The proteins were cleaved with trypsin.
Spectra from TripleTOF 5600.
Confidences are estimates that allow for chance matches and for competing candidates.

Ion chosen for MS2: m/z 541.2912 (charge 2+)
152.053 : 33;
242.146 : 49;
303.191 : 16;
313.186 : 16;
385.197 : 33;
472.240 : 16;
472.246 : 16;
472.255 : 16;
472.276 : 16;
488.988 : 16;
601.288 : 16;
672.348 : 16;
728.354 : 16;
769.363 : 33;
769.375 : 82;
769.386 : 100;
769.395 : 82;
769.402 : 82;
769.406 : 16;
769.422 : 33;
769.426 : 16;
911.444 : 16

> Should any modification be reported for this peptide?
No.

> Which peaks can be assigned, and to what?
472.255 y_4, 601.288 y_5, 769.386 y_7, 385.197 y_7^2, 911.444 y_9, 242.146 b_3, 313.186 b_4

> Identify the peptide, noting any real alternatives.
VAAAPAEPAER, secure

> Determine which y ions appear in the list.
y4, y5, y7 and y9.

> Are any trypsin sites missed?
None present.